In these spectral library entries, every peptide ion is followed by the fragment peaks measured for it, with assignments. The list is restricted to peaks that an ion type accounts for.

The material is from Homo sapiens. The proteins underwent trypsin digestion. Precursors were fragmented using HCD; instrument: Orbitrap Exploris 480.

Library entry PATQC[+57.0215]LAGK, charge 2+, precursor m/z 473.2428
129.10 / 254 [y1-H2O]
130.09 / 97 [y1-NH3]
133.04 / 23 [C(cam) immonium]
141.10 / 684 [a2]
147.11 / 162 [y1]
169.10 / 561 [b2]
173.09 / 27 [internal-AT]
186.12 / 81 [y2-H2O]
187.11 / 27 [y2-NH3]
204.13 / 307 [y2]
230.11 / 49 [internal-TQ]
252.13 / 26 [b3-H2O]
270.14 / 106 [b3]
275.17 / 203 [y3]
345.16 / 39 [internal-C[+57.0215]LA]
380.19 / 41 [b4-H2O]
388.25 / 91 [y4]
389.20 / 26 [y7++]
390.14 / 51 [internal-TQC[+57.0215]]
398.20 / 62 [b4]
402.18 / 35 [internal-QC[+57.0215]L]
415.71 / 33 [y8-H2O++]
464.24 / 484 [precursor-H2O++]
503.22 / 41 [internal-TQC[+57.0215]L]
540.22 / 31 [b5-H2O]
548.28 / 254 [y5]
558.23 / 108 [b5]
643.32 / 28 [a6]
659.32 / 98 [y6-NH3]
671.32 / 64 [b6]
676.34 / 170 [y6]
724.34 / 42 [b7-H2O]
742.35 / 63 [b7]
759.38 / 33 [y7-H2O]
777.39 / 1000 [y7]
830.41 / 92 [y8-H2O]
848.42 / 880 [y8]
Estimated confidence: almost certain

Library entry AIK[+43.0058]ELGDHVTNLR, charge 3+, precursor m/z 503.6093
110.07 / 83 [H immonium]
157.13 / 968 [a2]
175.12 / 77 [y1]
185.13 / 214 [b2]
288.20 / 26 [y2]
356.23 / 34 [b3]
370.21 / 118 [y6++]
402.25 / 43 [y3]
456.24 / 217 [y8++]
479.93 / 38 [y12+++]
512.78 / 456 [y9++]
568.29 / 299 [y10-H2O++]
577.30 / 420 [y10++]
602.36 / 213 [y5]
654.34 / 1000 [y11-NH3++]
662.85 / 220 [y11++]
710.88 / 67 [y12-NH3++]
739.42 / 124 [y6]
854.44 / 44 [y7]
911.47 / 158 [y8]
1024.55 / 97 [y9]
Estimated confidence: highly likely

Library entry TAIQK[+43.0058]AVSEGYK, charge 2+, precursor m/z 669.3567
129.10 / 83 [y1-H2O]
130.09 / 32 [y1-NH3]
136.08 / 103 [Y immonium]
145.10 / 319 [a2]
147.11 / 105 [y1]
157.13 / 42 [internal-AI-CO]
173.09 / 625 [b2]
185.13 / 48 [internal-AI]
242.15 / 266 [internal-IQ]
286.18 / 208 [b3]
300.17 / 50 [internal-QK[+43.0058]]
310.17 / 53 [y2]
367.20 / 189 [y3]
396.23 / 40 [b4-H2O]
413.25 / 45 [internal-IQK[+43.0058]]
414.23 / 127 [b4]
517.77 / 217 [y9-H2O++]
526.77 / 174 [y9++]
568.31 / 69 [b5-NH3]
574.80 / 72 [y10-NH3++]
583.27 / 643 [y5]
585.34 / 57 [b5]
639.34 / 113 [b6-NH3]
660.85 / 43 [precursor-NH3++]
682.34 / 401 [y6]
753.38 / 1000 [y7]
907.45 / 364 [y8-NH3]
924.48 / 428 [y8]
1035.51 / 416 [y9-NH3]
1052.53 / 360 [y9]
1148.59 / 115 [y10-NH3]
1165.61 / 116 [y10]
Estimated confidence: highly likely

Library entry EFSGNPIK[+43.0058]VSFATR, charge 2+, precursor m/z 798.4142
175.12 / 143 [y1]
249.12 / 211 [a2]
259.10 / 250 [b2-H2O]
277.12 / 102 [b2]
346.14 / 116 [b3-H2O]
494.27 / 98 [y4]
517.21 / 114 [b5-H2O]
522.80 / 118 [y9-NH3++]
531.31 / 437 [y9++]
535.21 / 106 [b5]
581.30 / 569 [y5]
680.38 / 512 [y6]
834.44 / 105 [y7-NH3]
851.47 / 321 [y7]
1044.59 / 266 [y9-NH3]
1061.61 / 1000 [y9]
Estimated confidence: highly likely